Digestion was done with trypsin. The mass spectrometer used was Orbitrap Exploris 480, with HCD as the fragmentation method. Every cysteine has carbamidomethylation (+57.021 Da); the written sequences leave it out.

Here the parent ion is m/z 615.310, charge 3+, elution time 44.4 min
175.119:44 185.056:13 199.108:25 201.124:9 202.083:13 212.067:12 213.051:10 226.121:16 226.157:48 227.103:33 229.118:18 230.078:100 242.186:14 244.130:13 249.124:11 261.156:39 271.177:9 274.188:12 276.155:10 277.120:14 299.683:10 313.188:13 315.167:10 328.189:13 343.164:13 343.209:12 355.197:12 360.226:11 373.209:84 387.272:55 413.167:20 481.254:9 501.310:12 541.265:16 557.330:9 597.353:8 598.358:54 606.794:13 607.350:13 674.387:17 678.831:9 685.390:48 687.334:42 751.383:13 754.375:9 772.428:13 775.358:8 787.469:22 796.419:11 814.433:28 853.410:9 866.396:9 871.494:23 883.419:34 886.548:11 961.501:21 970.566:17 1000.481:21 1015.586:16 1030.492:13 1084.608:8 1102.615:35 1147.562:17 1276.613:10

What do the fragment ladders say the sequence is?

The neutral mass calculated from the precursor m/z 615.310 and charge 3+ is 1842.908 Da.

Series: y; read from: C-terminus; start: water plus a proton (19.018):
y2 276.155: +257.137 = a gap that fits E + K, or R + T (order open)
y3 373.209: +97.054 = P
y4 501.310: +128.101 = K
y5 598.358: +97.048 = P
y6 685.390: +87.032 = S
y7 814.433: +129.043 = E
y8 961.501: +147.068 = F
y ion 1147.562: +186.061 = a gap that fits W, or A + D, or E + G (order open)
y ion 1276.613: +129.051 = E
Last y ion to MH+: 567.30 = a gap (residues unknown)

b series, read from the N-terminus, beginning at a proton (1.007):
b2 230.078: +229.071 = a gap that fits D + N (order open)
b3 343.164: +113.086 = L/I
b ion 754.375: +411.211 = a gap (residues unknown)
b ion 883.419: +129.044 = E
b ion 1030.492: +147.073 = F

Across the two ladders, b 343.164 to the complement of y 1276.613: 225.15 = a gap that fits K + P (order open)
Across the two ladders, b 754.375 to the complement of y 1147.562: 57.01 = G

Result: {229.071}L{225.15}EGEFESPKP{257.137}, incomplete where a mass is shown. I and L are not distinguished.

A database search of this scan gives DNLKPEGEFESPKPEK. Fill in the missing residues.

Gap 229.071 -> DN (229.070)
Gap 225.15 -> KP (225.148)
Gap 257.137 -> EK (257.138)
Whole peptide: calculated 1842.900 Da, measured 1842.908.

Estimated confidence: 0.99
Explained peaks: 276.16 y2, 373.21 y3, 501.31 y4, 598.36 y5, 299.68 y5(2+), 685.39 y6, 814.43 y7, 961.50 y8, 481.25 y8(2+), 1147.56 y10, 1276.61 y11, 687.33 y12(2+), 751.38 y13(2+), 230.08 b2, 343.16 b3, 754.38 b7, 883.42 b8, 1030.49 b9, 355.20 y3-H2O, 796.42 y7-H2O, 212.07 b2-H2O, 213.05 b2-NH3, 866.40 b8-NH3, 202.08 a2, 315.17 a3, 199.11 internal PE-CO, 226.16 internal KP, 227.10 internal PE, 242.19 internal LK, 249.12 internal EF-CO, 277.12 internal EF, 313.19 internal SPK, 413.17 internal PEGE
Likely also present: KSEVITNVVNK/2 at m/z 615.86, with 261.16 y2, 360.23 y3, 557.33 b5, 674.39 y6, 787.47 y7, 871.49 b8, 970.57 b9, 1015.59 y9, 1084.61 b10, 1102.62 y10